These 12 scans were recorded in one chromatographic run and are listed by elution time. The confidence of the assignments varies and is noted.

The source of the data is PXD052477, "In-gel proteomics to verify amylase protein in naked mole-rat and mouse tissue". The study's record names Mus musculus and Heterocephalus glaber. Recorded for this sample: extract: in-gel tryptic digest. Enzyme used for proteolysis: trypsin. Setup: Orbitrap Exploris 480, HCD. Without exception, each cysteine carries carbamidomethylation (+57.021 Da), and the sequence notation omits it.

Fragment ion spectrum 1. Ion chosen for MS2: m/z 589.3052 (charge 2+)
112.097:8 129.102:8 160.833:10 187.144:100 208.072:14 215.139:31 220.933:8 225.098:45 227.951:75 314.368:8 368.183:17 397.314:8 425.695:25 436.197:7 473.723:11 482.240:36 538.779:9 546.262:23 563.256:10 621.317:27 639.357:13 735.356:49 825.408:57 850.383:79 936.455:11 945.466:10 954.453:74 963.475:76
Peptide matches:
#1 TILN(+0.98)NGKTCR	very high, 99%
Ions assigned:
187.144: a2
850.383: y7
963.475: y8
735.356: y6
482.240: y8++
215.139: b2
621.317: y5
425.695: y7++
368.183: y6++
473.723: y8-NH3++
538.779: y9++
436.197: y3

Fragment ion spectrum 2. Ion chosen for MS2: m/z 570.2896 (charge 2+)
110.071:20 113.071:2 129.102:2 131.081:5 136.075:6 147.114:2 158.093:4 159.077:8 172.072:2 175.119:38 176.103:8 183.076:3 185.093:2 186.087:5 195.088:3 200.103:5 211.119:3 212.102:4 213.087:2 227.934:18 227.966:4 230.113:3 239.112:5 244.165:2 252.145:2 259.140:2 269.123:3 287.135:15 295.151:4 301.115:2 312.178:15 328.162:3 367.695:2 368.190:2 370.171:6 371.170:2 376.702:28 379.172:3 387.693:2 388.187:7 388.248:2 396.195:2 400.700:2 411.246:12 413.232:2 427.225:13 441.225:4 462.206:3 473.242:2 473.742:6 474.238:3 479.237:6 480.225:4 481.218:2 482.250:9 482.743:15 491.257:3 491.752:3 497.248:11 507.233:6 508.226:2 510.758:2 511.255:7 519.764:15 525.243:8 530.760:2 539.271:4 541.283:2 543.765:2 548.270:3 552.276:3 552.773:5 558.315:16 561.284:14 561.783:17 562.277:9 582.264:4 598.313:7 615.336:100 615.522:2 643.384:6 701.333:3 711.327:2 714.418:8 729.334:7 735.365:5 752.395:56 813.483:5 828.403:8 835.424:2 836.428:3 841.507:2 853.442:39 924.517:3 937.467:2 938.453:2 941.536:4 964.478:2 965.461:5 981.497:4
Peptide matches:
#1 TGQTHGFVHR	very high, 99%
Ions assigned:
615.336: y5
752.395: y6
853.442: y7
175.119: y1
376.702: y6++
110.071: H immonium
561.783: prec-H2O++ isotope
558.315: y4
312.178: y2
482.743: y8-NH3++
519.764: y9++
287.135: b3
561.284: prec-H2O++
427.225: y7++
411.246: y3
497.248: a5
482.250: y8-H2O++
525.243: b5
159.077: b2
828.403: b8
729.334: b7
388.187: b4
511.255: y9-NH3++
598.313: y5-NH3
507.233: b5-H2O
370.171: b4-H2O
239.112: int(TH)
735.365: y6-NH3
965.461: b9
131.081: a2
186.087: int(GQ)
441.225: int(HGFV)
212.102: int(QT-H2O)
295.151: y2-NH3
981.497: y8
582.264: b6
158.093: y1-NH3
491.257: y8++
269.123: b3-H2O
701.333: a7
211.119: int(TH-CO)
230.113: int(QT)
195.088: int(HG)
259.140: a3
510.758: y9-H2O++
541.283: y4-NH3
711.327: b7-H2O
937.467: a9
964.478: y8-NH3
368.190: y6-NH3++

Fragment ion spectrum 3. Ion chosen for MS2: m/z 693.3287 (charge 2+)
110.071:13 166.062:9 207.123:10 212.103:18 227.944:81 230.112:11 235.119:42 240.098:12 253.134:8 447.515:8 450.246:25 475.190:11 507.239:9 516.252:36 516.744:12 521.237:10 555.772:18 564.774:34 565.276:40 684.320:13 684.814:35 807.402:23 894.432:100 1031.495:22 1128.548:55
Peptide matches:
#1 Q(+0.98)QPHSLEDFQR	low, 50%
#2 QQ(+0.98)PHSLEDFQR	low, 40%
Ions assigned for the leading candidate:
894.432: y7
1128.548: y9
235.119: int(PH)
565.276: y4
516.252: y8++
684.814: prec-NH3++
564.774: y9++
450.246: y3
807.402: y6
1031.495: y8
555.772: y9-H2O++
684.320: prec-H2O++
110.071: H immonium
240.098: b2-H2O
230.112: a2
475.190: b4-NH3
207.123: int(PH-CO)
507.239: y8-H2O++

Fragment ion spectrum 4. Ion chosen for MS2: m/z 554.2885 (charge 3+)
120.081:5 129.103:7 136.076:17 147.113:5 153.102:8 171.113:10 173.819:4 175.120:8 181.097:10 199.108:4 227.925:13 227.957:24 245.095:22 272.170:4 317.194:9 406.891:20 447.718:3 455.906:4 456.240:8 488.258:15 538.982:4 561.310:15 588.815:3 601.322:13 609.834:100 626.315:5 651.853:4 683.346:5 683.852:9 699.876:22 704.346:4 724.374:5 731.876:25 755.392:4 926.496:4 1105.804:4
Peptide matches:
#1 PTPM(+15.99)PPLPPREDAAR	very high, 99%
Ions assigned:
609.834: y11++
731.876: y13++
699.876: y13-CH4SO++
245.095: int(PM(+15.99))
561.310: y10++
488.258: y13+++
601.322: y11-NH3++
171.113: a2
181.097: b2-H2O
317.194: y3
683.852: y12++ isotope
456.240: y8++
175.120: y1
683.346: y12++
199.108: b2
455.906: y12+++

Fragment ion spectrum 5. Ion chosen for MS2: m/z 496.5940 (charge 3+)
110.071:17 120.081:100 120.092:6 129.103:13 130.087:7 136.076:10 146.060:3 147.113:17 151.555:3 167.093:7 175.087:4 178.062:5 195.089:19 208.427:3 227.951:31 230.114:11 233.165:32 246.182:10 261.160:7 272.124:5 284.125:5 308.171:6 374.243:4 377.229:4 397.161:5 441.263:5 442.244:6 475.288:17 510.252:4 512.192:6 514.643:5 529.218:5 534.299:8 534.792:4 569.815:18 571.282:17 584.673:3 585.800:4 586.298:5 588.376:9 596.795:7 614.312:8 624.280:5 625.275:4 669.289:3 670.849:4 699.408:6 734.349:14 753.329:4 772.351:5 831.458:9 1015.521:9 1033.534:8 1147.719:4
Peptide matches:
#1 FLGHW(+15.99)DQLTQVK	moderate, 75%
#2 anything else	very low, 25%
Ions assigned:
120.081: F immonium
233.165: a2
195.089: int(GH)
147.113: y1
475.288: y4
110.071: H immonium
129.103: y1-H2O
230.114: int(TQ)
246.182: y2
1015.521: y8-H2O
831.458: y7
588.376: y5
1033.534: y8
614.312: y10++
130.087: y1-NH3
167.093: int(GH-CO)
261.160: b2
699.408: y6-NH3
308.171: int(LGH)
512.192: int(GHW(+15.99)D)
586.298: y9++ isotope
397.161: int(GHW(+15.99))
670.849: y11++
585.800: y9++
374.243: y3

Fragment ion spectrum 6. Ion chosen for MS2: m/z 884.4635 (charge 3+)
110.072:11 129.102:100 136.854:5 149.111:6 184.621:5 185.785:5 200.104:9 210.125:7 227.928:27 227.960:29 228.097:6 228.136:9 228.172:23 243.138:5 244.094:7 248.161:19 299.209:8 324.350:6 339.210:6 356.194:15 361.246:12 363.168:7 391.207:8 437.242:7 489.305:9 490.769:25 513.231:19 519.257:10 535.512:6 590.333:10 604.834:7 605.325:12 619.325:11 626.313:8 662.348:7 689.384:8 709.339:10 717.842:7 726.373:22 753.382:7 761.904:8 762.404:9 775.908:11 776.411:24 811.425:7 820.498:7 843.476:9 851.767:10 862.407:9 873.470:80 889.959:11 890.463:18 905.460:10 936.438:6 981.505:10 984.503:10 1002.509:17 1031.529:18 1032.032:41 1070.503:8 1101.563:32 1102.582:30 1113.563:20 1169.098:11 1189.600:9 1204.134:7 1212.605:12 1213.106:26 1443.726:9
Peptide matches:
#1 VKAQYPGVHIN(+0.98)NEVVEPSAEQITK	high, 85%
#2 VKAQYPGVHINN(+0.98)EVVEPSAEQITK	very low, 10%
These differ only in where the modification sits.
Ions assigned for the leading candidate:
129.102: y1-H2O
873.470: y8
1032.032: y19++ isotope
1101.563: y10
1213.106: y22++ isotope
490.769: b9++
776.411: y7
228.172: b2
726.373: b13++
513.231: int(PSAEQ)
248.161: y2
1031.529: y19++
890.463: b16++ isotope
1002.509: y9
361.246: y3
1212.605: y22++
775.908: b14++
619.325: int(PGVHIN(+0.98))
110.072: H immonium
889.959: b16++
984.503: y9-H2O
590.333: b5
1443.726: y13
200.104: int(AQ)
489.305: y4
843.476: b8
299.209: b3
626.313: int(PSAEQI)
391.207: int(PGVH)
689.384: y6
363.168: int(AQY)
244.094: int(NE)
604.834: b11++
437.242: y8++
717.842: b13-NH3++

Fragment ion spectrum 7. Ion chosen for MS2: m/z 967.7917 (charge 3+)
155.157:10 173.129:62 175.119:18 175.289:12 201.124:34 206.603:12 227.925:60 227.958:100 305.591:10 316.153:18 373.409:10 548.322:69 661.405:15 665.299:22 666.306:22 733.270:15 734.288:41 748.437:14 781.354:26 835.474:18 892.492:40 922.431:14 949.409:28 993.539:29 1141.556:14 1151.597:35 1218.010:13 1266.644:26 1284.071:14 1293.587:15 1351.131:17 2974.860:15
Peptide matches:
#1 SLDSSETYSQHAQSLDGTTGSSIPLYR via the M+1 peak	high, 90%
Ions assigned:
548.322: y4
173.129: a2
892.492: y8
1151.597: y11
201.124: b2
993.539: y9
1266.644: y12
175.119: y1
316.153: b3
835.474: y7
661.405: y5
1141.556: y21++
748.437: y6

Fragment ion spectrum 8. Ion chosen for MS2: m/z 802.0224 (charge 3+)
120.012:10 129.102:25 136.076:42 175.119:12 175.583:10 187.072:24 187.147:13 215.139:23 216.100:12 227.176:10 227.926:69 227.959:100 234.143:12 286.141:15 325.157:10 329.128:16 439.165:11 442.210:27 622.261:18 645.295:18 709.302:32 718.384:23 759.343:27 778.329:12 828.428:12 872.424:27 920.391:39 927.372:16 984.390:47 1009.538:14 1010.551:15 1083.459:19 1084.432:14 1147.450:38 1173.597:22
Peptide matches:
#1 LTESPCALVASQYGW(+31.99)SGNM(+15.99)ER	low, 40%
#2 anything else	low, 60%
Ions assigned:
984.390: y8
136.076: Y immonium
920.391: y8-CH4SO
1147.450: y9
709.302: y6
872.424: b8
759.343: b7
215.139: b2
1083.459: y9-CH4SO
622.261: y5
645.295: y6-CH4SO
927.372: y7
329.128: int(PCA)
187.147: a2
175.119: y1
439.165: int(YGW(+31.99))

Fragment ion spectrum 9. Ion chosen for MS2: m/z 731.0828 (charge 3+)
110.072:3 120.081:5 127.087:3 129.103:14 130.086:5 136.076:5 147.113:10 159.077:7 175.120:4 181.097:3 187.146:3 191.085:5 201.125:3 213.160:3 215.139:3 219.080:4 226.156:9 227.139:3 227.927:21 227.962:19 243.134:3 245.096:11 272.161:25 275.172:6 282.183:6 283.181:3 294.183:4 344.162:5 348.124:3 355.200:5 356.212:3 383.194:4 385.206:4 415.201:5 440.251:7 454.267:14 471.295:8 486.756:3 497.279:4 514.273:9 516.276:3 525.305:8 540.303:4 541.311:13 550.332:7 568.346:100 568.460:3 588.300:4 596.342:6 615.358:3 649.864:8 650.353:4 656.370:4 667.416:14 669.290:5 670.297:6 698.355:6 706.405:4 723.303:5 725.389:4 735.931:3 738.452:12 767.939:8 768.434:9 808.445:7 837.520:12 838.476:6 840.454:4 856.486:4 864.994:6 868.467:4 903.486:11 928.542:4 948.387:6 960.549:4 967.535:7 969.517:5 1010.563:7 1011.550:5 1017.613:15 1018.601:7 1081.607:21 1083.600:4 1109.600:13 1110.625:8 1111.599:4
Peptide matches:
#1 SAILEAAPKEVPM(+15.99)VAVPPVGAK via the M+1 peak	high, 95%
Ions assigned:
568.346: y6
272.161: b3
1081.607: y11
1017.613: y11-CH4SO
667.416: y7
454.267: y5-NH3
129.103: y1-H2O
541.311: y11++
837.520: y9
738.452: y8
245.096: int(PM(+15.99))
147.113: y1
226.156: int(PK)
514.273: int(PM(+15.99)VAV)
768.434: y15++ isotope
767.939: y15++
471.295: y5
159.077: b2
967.535: y10-NH3
1010.563: b10
275.172: y3
698.355: int(PKEVPM(+15.99))
415.201: int(PM(+15.99)VA)
130.086: y1-NH3
355.200: int(PKE)
344.162: int(VPM(+15.99))
656.370: b7
385.206: int(LEAA)
294.183: int(VPP)
243.134: int(LE)
215.139: int(LE-CO)
201.125: y2-NH3

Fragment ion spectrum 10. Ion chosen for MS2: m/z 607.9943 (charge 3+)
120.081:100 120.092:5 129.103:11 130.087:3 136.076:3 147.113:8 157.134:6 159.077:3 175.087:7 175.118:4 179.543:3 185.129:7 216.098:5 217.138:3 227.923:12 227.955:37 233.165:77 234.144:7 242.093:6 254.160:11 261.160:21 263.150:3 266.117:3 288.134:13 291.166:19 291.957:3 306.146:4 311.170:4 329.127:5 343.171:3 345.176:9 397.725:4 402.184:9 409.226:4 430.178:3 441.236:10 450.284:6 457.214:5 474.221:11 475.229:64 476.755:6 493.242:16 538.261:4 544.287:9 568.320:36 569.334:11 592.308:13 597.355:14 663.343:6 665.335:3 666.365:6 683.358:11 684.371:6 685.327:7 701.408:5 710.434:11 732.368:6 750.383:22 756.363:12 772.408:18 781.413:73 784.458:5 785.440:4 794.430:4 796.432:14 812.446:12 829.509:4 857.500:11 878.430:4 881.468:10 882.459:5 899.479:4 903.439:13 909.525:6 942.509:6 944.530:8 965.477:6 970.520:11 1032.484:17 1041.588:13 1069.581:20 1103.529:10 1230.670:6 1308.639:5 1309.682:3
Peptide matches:
#1 FLPRPVFSQSAVW(+15.99)GSK	high, 90%
Ions assigned:
120.081: F immonium
233.165: a2
781.413: y14++
475.229: y4-H2O
750.383: y7
261.160: b2
291.166: y3
772.408: y14-H2O++
493.242: y4
592.308: y5
857.500: b7
710.434: b6
129.103: y1-H2O
254.160: int(PR)
147.113: y1
944.530: b8
234.144: y2
1230.670: b11
732.368: y7-H2O
663.343: y6
965.477: y9
450.284: int(PRPV)
1308.639: y12
216.098: int(SQ)
829.509: a7
878.430: y8
130.087: y1-NH3
159.077: int(SA)

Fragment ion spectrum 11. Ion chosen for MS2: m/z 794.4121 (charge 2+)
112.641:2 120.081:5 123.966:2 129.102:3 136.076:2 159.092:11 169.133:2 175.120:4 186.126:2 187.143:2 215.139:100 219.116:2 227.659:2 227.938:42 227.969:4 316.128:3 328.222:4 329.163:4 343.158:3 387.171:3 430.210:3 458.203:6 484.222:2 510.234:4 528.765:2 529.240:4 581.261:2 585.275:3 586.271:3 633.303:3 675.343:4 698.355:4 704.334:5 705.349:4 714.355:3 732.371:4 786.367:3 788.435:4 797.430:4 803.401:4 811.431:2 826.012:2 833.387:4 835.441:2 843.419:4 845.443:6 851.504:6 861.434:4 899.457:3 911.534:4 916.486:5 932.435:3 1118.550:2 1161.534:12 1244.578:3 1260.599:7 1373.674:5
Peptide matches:
#1 AAWEAGKFGNEVIPV	very high, 99%
Ions assigned:
215.139: y2
1161.534: b11
159.092: W immonium
1260.599: b12
458.203: b4
1373.674: b13
120.081: F immonium
529.240: b5
328.222: y3
861.434: b8
329.163: b3
843.419: b8-H2O
714.355: b7
430.210: a4
586.271: b6
316.128: int(WE)
581.261: b11++

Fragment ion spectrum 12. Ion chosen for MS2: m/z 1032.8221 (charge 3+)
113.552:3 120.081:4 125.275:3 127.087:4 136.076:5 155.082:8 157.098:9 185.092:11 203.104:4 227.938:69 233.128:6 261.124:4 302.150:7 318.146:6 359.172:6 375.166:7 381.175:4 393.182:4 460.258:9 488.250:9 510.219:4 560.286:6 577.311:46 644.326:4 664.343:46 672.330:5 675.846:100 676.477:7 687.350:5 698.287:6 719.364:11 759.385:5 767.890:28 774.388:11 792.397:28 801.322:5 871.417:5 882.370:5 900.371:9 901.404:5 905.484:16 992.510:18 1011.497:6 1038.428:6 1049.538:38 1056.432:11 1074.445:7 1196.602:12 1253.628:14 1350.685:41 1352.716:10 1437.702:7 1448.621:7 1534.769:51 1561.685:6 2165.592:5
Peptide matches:
#1 TTSGYSGM(+15.99)VSSPYGGLPSPGFGSLQSPGFTR via the M+1 peak	very high, 99%
Ions assigned:
675.846: y13++
1534.769: y15
664.343: y6
577.311: y5
1350.685: y13
1049.538: y10
792.397: y7
767.890: y15++
992.510: y9
905.484: y8
1253.628: y12
1196.602: y11
185.092: b2-H2O
1056.432: b11-H2O
719.364: y14++
774.388: y7-H2O
488.250: y9-NH3++
900.371: b9
155.082: int(PG)
375.166: int(PYGG)
1448.621: b15
302.150: int(PGF)
1074.445: b11
1437.702: y14
1011.497: y20++
233.128: int(PY-CO)
318.146: int(PYG)
560.286: y5-NH3
1561.685: b16
359.172: int(PGFG)
801.322: b8
882.370: b9-H2O
759.385: y15-NH3++
136.076: Y immonium
510.219: b5
261.124: int(PY)
203.104: b2
120.081: F immonium
127.087: int(PG-CO)